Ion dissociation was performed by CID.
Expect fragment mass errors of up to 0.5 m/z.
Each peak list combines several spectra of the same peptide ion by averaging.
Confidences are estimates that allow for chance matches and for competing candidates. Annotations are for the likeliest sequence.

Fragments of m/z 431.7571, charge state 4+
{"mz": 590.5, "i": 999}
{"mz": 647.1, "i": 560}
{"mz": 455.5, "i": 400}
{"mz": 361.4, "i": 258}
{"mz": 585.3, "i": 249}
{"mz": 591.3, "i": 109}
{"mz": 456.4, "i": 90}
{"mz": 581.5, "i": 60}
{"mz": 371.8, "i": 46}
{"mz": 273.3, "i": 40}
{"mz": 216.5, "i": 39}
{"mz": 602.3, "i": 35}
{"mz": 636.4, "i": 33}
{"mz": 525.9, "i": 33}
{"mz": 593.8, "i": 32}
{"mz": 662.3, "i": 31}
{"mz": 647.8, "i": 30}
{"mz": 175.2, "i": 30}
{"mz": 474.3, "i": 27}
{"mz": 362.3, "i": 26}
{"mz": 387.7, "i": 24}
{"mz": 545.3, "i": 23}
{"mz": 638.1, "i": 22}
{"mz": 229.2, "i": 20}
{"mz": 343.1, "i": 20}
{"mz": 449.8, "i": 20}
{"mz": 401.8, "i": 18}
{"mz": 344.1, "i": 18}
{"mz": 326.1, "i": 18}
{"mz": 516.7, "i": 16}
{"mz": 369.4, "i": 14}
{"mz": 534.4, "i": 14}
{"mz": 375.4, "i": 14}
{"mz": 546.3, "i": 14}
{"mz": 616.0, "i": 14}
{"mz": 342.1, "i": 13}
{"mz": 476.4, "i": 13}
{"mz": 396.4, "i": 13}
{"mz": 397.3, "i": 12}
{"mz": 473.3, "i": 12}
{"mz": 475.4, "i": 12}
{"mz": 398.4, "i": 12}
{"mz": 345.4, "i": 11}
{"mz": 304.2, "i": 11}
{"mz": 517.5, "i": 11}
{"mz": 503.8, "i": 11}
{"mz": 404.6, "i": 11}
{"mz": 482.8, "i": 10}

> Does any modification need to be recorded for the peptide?
Nope.

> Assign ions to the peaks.
175.2: y1, 361.4: y3, 545.3: y5, 273.3: y5^2, 525.9: b9^2, 590.5: b10^2, 647.1: b11^2, 455.5: b12^3, 581.5: b10-H2O^2

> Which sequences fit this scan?
RVLKPELLTEIAGER - 99%